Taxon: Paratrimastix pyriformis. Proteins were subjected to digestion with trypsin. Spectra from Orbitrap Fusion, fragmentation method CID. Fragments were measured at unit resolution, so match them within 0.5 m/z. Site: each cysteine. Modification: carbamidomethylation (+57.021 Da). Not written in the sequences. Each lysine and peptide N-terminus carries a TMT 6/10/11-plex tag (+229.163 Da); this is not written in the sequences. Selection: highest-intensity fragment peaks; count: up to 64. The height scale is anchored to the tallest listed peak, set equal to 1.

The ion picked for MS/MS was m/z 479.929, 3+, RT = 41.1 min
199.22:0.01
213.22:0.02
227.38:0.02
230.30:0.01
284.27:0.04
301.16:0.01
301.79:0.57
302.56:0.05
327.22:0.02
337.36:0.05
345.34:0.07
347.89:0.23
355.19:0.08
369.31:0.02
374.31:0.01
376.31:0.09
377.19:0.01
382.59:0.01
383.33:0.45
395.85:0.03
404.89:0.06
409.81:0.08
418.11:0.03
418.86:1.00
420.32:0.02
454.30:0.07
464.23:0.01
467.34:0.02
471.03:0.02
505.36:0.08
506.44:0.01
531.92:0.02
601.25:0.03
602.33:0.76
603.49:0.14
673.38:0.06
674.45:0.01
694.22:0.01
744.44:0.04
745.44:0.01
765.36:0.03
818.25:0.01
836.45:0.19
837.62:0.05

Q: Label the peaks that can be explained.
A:
y1 +K: 376.31
y2 +E: 505.36
y3 +P: 602.33
y3 2+: 301.79
y4 +A: 673.38
y4 2+: 337.36
y5 +A: 744.44
b1 +D: 345.34
b4 2+ +HPD: 347.89
b5 +A: 765.36
b5 2+: 383.33
b6 +A: 836.45
b6 2+: 418.86
b7 2+ +P: 467.34
b8 2+ +E: 531.92
b6-H2O 2+: 409.81
a2: 454.30
y1 13C: 377.19
y2 13C: 506.44
y3 13C: 603.49
y4 13C: 674.45
y5 13C: 745.44
b6 13C: 837.62

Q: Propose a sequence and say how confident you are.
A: DHPDAAPEK, almost certain

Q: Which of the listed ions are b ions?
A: b1, b4, b5, b6, b7 and b8.

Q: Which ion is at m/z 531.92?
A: The signal at m/z 531.92 corresponds to b8 2+, namely the first 8 residues (DHPDAAPE), charge 2+.